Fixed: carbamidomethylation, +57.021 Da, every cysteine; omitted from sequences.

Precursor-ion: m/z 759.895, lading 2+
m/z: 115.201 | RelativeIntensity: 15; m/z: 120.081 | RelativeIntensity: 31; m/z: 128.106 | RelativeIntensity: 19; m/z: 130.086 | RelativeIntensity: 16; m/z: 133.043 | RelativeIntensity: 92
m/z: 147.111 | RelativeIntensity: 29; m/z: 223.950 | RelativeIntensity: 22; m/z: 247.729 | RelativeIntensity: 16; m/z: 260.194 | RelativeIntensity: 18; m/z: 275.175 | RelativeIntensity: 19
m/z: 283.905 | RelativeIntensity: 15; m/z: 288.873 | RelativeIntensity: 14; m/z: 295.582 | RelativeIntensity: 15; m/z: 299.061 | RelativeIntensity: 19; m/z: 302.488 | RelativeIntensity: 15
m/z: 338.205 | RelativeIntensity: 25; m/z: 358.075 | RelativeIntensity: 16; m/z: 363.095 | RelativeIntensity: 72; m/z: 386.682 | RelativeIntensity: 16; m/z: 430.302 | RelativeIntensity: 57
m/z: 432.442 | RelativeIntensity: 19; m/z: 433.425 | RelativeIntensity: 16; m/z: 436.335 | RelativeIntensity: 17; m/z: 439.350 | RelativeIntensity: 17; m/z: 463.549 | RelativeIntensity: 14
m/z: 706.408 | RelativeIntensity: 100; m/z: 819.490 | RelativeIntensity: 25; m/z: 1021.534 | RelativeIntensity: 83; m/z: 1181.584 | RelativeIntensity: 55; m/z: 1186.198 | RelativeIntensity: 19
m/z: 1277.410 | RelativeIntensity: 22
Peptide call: (pyro)-QLICSDIFEGLLK (99%)
Mods: cyclisation to pyroglutamate on the N-terminus; Formula: C69H111N15O21S; Theoretical neutral mass: 1517.7800 Da; Share of listed intensity explained: 56%; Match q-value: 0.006; Protein match: Enhancer of mRNA-decapping protein 4 C-terminal domain-containing protein (DDB_G0288241, Q54J96); Position in protein: 1133-1145; Organism: Dictyostelium discoideum
What each peak is: 120.081 Imm-F, 130.086 y1-NH3, 133.043 Imm-C(cam), 147.111 y1, 260.194 y2, 338.205 b3, 363.095 int CSD, 430.302 y4, 706.408 y6, 819.490 y7, 1181.584 y10

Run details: Species listed for the study: Dictyostelium discoideum and Salmonella enterica subsp. enterica serovar Typhimurium str. 14028S. Recorded for this sample: fraction: gel slice 3. For digestion, trypsin was used. Instrument: Q Exactive; fragmentation: HCD.